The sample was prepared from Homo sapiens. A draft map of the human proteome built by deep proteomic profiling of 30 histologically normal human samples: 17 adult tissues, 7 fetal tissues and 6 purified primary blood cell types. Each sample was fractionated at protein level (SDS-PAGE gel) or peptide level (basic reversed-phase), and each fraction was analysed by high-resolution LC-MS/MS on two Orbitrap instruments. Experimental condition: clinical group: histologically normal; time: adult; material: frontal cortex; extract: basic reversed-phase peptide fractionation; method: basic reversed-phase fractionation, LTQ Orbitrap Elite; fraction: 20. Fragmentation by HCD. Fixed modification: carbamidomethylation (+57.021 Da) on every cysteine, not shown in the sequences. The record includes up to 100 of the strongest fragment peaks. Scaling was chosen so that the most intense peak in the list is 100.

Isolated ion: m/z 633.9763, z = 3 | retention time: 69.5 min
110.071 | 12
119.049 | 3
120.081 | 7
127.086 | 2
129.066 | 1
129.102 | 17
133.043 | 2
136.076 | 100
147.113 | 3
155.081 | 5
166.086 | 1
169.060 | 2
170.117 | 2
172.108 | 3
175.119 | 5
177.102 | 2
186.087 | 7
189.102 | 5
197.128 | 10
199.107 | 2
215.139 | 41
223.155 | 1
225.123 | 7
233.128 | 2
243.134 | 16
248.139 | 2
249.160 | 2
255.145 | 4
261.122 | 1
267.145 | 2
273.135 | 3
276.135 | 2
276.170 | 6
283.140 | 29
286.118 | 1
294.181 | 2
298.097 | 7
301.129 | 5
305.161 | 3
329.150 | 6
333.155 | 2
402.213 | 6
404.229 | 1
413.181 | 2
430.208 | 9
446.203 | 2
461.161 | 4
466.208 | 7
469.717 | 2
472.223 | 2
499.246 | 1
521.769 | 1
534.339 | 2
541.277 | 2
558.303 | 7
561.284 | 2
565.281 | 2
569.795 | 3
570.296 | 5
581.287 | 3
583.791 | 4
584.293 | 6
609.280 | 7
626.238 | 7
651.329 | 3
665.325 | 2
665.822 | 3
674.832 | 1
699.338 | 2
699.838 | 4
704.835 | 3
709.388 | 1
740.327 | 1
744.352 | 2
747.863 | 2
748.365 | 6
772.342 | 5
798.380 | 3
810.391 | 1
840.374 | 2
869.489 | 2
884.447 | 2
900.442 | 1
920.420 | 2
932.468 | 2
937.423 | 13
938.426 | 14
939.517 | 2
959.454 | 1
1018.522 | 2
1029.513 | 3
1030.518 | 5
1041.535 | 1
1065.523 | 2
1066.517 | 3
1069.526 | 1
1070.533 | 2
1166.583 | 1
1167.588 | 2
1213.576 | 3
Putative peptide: ELYPGQFKPTICHYF
Est. probability: 0.99
Modifications: only the fixed ones
Theoretical neutral mass: 1898.9025 Da
Precursor mass error: +2.4 ppm
Source protein: NAD-dependent protein deacetylase sirtuin-2 (SIRT2, Q8IXJ6)
Taxon: Homo sapiens
Neutral mass: 1898.907 Da
Fragment matches: 110.07 immonium H, 120.08 immonium F, 127.09 internal-PG-CO, 133.04 immonium C(cam), 136.08 immonium Y, 155.08 internal-PG, 166.09 y1+, 186.09 internal-GQ, 199.11 internal-PT, 215.14 a2+, 225.12 b2-H2O+, 233.13 internal-YP-CO, 243.13 b2+, 248.14 internal-QF-CO, 261.12 internal-YP, 273.14 internal-HY-CO, 276.14 internal-QF, 276.17 internal-FK, 283.14 internal-PGQ, 298.10 internal-CH, 301.13 internal-HY, 329.15 y2+, 333.16 internal-GQF, 404.23 internal-QFK, 430.21 internal-PGQF, 446.20 internal-YPGQ, 461.16 internal-CHY, 466.21 y3+, 472.22 internal-PTIC, 521.77 b9-H2O++, 558.30 internal-PGQFK, 609.28 internal-PTICH, 626.24 y4+, 699.34 y11++, 747.86 y12++, 772.34 internal-PTICHY, 840.37 y6+, 937.42 y7+, 938.43 y7+ iso1, 1065.52 y8+